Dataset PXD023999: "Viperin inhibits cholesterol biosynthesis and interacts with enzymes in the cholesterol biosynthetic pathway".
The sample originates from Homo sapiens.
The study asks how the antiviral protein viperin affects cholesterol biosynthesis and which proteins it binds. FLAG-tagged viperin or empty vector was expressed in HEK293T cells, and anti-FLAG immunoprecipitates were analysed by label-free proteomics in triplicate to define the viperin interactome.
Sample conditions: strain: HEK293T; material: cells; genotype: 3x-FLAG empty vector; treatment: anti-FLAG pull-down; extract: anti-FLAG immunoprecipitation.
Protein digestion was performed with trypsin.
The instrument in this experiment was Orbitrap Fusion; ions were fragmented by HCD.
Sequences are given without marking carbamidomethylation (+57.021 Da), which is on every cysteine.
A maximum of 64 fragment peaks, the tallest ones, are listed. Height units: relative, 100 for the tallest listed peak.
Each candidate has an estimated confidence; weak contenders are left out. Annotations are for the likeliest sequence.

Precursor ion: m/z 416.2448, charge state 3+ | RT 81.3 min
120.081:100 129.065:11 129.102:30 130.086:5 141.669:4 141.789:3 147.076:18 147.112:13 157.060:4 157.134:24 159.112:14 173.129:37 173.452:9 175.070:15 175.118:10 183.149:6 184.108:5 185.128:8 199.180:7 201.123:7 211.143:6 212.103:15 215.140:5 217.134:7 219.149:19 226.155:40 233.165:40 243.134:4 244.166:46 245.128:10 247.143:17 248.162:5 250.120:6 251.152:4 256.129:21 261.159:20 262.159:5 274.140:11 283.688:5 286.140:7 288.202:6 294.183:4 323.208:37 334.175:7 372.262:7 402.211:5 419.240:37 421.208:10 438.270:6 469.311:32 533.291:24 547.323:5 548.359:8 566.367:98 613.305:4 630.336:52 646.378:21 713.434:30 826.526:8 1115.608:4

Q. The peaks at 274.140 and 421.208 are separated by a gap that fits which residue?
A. The distance between the peaks is 147.068, which fits the residue mass of phenylalanine (F), 147.068.

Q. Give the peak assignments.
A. y1 +K (147.112), y2 +P (244.166), y3 +K (372.262), y4 +P (469.311), y5 +P (566.367), y5++ (283.688), y6 +F (713.434), y7 +I (826.526), b2 +SS (175.070), b3 +V (274.140), b4 +F (421.208), y1-H2O (129.102), y1-NH3 (130.086), y2-H2O (226.155), b2-H2O (157.060), b3-H2O (256.129), a2 (147.076), int FP-CO (217.134), int VF-CO (219.149), int FI-CO (233.165), int FP (245.128), int VF (247.143), int FI (261.159), int PPK (323.208), int SVF (334.175), imm(F) (120.081)

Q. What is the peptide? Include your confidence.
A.
* SSVFIFPPKPK 0.99